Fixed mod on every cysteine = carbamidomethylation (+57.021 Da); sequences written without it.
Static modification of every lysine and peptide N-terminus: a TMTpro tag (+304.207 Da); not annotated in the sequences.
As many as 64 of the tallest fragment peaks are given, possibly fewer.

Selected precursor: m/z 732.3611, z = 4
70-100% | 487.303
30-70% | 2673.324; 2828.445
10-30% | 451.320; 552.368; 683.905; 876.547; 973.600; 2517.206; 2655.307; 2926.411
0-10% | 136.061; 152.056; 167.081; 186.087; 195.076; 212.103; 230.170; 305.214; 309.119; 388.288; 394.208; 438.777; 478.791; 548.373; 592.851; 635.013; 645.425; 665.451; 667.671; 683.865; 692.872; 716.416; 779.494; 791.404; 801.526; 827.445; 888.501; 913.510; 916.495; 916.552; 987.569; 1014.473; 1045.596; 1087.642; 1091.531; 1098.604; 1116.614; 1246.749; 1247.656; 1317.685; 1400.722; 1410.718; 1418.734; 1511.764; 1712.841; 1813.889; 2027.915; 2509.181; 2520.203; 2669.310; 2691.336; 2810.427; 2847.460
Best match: RWS(+79.97)AEVTSNTYSDEDRPPK
Probability correct: 98%
Mods: phosphorylation on S3
Mass error: -0.1 ppm
Backbone bonds with an ion: 12 of 18
From protein: ERBB receptor feedback inhibitor 1 (Errfi1, Q99JZ7)
Residues: 299-317
Species: Mus musculus
Neutral mass: 2925.415 Da
Order not fixed by the main ion series: R1-E5, S8-N9, S12-D13
Peak labels:
  451.320 y(1)
  548.373 y(2)
  645.425 y(3)
  801.526 y(4)
  916.552 y(5)
  1045.596 y(6)
  1247.656 y(8)
  1410.718 y(9)
  1511.764 y(10)
  1712.841 y(12)
  1813.889 y(13)
  1014.473 b(5)
  1091.531 y(17)-H3PO4 2+
  716.416 b(3)-H3PO4
  916.495 b(5)-H3PO4
  1116.614 b(7)-H3PO4
  1317.685 b(9)-H3PO4
  1418.734 b(10)-H3PO4
  791.404 b(11)-H3PO4 2+
  2027.915 b(15)-H3PO4
  2926.411 precursor
  305.214 intact tag

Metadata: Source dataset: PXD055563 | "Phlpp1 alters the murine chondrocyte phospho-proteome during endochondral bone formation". Sampled organism(s): Mus musculus. Experimental condition: material: chondrocytes; extract: phosphopeptide enriched (Fe-NTA); fraction: 06. The protease here was trypsin. For these measurements the instrument was Orbitrap Fusion Lumos.